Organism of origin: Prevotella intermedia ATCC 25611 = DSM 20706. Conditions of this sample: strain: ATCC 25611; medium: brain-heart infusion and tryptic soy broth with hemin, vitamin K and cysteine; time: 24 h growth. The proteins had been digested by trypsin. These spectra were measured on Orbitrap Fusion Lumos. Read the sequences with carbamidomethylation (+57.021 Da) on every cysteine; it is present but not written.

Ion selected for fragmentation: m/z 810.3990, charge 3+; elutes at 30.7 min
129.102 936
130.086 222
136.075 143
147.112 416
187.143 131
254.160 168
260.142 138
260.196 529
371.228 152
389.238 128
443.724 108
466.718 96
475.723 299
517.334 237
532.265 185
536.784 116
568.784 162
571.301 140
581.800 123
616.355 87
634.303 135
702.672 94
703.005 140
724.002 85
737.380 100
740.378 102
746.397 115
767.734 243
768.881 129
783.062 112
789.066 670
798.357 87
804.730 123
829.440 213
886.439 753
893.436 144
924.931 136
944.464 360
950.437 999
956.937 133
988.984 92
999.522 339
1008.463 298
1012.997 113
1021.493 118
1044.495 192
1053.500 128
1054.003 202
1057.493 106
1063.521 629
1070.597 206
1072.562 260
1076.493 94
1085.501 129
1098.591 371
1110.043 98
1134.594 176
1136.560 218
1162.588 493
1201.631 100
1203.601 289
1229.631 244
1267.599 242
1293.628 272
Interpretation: RPGLM[Oxidation]YTDLVMKDM[Oxidation]NDKEIK, 99%
Elemental formula: C103H173N27O34S3
Mass error: -2.0 ppm
Share of listed intensity explained: 82%
Backbone bonds with an ion: 13 of 19
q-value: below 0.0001
Explained peaks: 129.10 y1-H2O; 130.09 y1-NH3; 136.08 immonium Y; 147.11 y1; 254.16 b2; 260.14 int. MK; 260.20 y2; 371.23 y3-H2O; 389.24 y3; 466.72 b8-H2O(2+); 475.72 b8(2+); 517.33 y4; 532.27 b9(2+); 536.78 y9-CH4SO(2+); 568.78 y9(2+); 571.30 b5; 581.80 b10(2+); 634.30 y10(2+); 740.38 y12(2+); 746.40 y6; 768.88 b13(2+); 789.07 precursor-CH4SO(3+); 804.73 precursor-NH3(3+); 829.44 y7-CH4SO; 886.44 b8-CH4SO; 893.44 y7; 944.46 y8-CH4SO; 950.44 b8; 956.94 b16(2+); 999.52 b9-CH4SO; 1008.46 y8; 1063.52 b9; 1072.56 y9-CH4SO; 1076.49 b18-H2O(2+); 1085.50 b18(2+); 1098.59 b10-CH4SO; 1134.59 a10; 1136.56 y9; 1162.59 b10; 1203.60 y10-CH4SO; 1229.63 b11-CH4SO; 1267.60 y10; 1293.63 b11